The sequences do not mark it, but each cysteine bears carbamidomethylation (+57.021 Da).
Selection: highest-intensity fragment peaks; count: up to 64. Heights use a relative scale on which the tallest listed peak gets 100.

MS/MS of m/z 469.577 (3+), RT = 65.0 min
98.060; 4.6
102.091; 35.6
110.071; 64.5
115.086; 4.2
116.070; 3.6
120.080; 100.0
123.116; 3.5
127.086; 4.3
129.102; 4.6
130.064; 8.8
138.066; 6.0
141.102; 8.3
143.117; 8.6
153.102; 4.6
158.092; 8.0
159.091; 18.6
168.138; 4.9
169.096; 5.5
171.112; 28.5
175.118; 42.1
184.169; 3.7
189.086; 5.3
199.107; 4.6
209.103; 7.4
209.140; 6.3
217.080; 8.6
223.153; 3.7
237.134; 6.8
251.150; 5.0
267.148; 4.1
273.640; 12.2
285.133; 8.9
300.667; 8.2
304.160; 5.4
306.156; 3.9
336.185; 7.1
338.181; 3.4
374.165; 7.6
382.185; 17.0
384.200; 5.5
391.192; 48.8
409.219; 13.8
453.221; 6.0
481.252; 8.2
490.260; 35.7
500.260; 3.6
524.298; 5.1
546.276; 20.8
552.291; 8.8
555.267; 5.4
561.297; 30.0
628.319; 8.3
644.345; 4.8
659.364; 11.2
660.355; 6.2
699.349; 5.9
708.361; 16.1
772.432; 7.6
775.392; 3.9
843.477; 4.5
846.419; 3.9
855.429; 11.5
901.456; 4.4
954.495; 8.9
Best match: APFHVFFAVSER (0.99)
PTMs: none; Calculated mass: 1405.7143 Da; Intensity explained: 71%; From protein: Putative Ribonuclease inhibitor Barstar (Modular protein) (NITMOv2_4609, A0A0K2GJ65); Position in protein: 135-146; Observed mass: 1405.709 Da
What each peak is: 120.080 (F immonium) | 110.071 (H immonium) | 391.192 (y3) | 175.118 (y1) | 490.260 (y4) | 561.297 (y5) | 171.112 (AV internal) | 546.276 (y9 2+) | 382.185 (PFH internal) | 708.361 (y6) | 855.429 (y7) | 954.495 (y8) | 285.133 (FH internal) | 552.291 (b5) | 217.080 (SE internal) | 143.117 (AV-CO internal) | 628.319 (PFHVF internal) | 141.102 (a2) | 481.252 (PFHV internal) | 158.092 (y1-NH3) | 374.165 (y3-NH3) | 237.134 (HV internal) | 209.140 (HV-CO internal) | 453.221 (b4) | 699.349 (b6) | 384.200 (FHV internal) | 169.096 (b2) | 304.160 (y2) | 189.086 (SE-CO internal) | 524.298 (a5) | 775.392 (PFHVFF internal) | 846.419 (b7)

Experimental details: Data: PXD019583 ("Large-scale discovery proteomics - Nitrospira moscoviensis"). Sampled organism(s): Nitrospira moscoviensis. Conditions of this sample: run type: fraction series; strain: M-1; genome: NZ_CP011801.1; material: cells; medium: NOB mineral salts medium with nitrite; setting: membrane bioreactor, steady state; extract: soluble protein fraction, high pH reversed-phase fractionated; fraction: high pH fraction 8. Protease used: trypsin. MS instrument: Q Exactive.